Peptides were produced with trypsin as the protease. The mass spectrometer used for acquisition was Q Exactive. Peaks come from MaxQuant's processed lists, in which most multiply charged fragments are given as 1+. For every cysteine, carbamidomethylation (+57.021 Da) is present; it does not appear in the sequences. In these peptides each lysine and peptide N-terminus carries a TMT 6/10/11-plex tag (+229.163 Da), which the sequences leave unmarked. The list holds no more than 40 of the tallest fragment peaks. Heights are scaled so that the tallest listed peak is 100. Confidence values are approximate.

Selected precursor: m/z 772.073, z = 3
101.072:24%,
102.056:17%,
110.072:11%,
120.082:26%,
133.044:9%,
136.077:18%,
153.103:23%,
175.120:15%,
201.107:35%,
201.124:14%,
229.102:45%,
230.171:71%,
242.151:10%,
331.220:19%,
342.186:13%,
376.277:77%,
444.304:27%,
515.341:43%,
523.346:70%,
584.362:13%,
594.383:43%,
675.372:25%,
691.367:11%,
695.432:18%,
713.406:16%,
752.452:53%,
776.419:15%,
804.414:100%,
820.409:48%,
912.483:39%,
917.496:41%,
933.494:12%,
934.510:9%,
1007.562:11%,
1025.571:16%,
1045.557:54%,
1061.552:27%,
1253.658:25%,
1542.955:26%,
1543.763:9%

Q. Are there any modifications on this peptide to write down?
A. The answer is yes: oxidation on M9.

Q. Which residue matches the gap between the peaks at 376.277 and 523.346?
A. The residue mass of phenylalanine (F) is 147.068, which matches the gap of 147.069.

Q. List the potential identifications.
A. TIACEIQPM(+15.99)LCGTAFK (prob. 0.99)

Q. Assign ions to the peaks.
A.
Imm-Q 101.072
Imm-E 102.056
Imm-F 120.082
Imm-C(cam) 133.044
cleaved tag 230.171
internal-IQ 242.151
b1 331.220
y1 376.277
b2 444.304
b3 515.341
y2 523.346
y3 594.383
b4 675.372
y4 695.432
y5 752.452
a5 776.419
b5 804.414
y6 912.483
b6 917.496
y7-H2O 1007.562
y7 1025.571
b7 1045.557

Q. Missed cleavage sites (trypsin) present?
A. None.